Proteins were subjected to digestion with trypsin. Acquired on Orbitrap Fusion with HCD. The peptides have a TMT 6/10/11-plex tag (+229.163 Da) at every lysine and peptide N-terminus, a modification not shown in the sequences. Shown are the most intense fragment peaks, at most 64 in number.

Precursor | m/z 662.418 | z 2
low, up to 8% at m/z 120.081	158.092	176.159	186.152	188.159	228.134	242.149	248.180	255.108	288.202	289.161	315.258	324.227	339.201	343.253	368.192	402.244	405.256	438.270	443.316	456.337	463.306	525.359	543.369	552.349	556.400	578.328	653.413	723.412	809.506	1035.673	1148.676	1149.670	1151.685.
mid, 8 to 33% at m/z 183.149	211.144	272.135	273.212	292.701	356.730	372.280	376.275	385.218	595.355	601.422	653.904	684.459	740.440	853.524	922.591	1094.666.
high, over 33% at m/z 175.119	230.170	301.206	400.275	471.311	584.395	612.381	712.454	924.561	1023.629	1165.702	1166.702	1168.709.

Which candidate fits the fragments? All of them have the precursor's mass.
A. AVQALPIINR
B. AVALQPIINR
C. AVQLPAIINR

Answer: B
Matched b and y ions per candidate: 12 for A, 16 for B and 10 for C.

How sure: 99%
Marked peaks: y1-17 = 158.092 | y1 = 175.119 | internal-PI-28 = 183.149 | internal-PI = 211.144 | internal-IN = 228.134 | tag ion = 230.170 | internal-LQ = 242.149 | y2-17 = 272.135 | a1 = 273.212 | y2 = 289.161 | b1 = 301.206 | internal-PII = 324.227 | internal-LQP = 339.201 | a2 = 372.280 | y3-17 = 385.218 | b2 = 400.275 | y3 = 402.244 | internal-PIIN = 438.270 | a3 = 443.316 | b3 = 471.311 | a4 = 556.400 | b4 = 584.395 | y5-17 = 595.355 | y5 = 612.381 | p-18^2 = 653.413 | p-17^2 = 653.904 | a5 = 684.459 | b5 = 712.454 | y6-17 = 723.412 | y6 = 740.440 | b6 = 809.506 | y7 = 853.524 | b7 = 922.591 | y8 = 924.561 | y9 = 1023.629 | b8 = 1035.673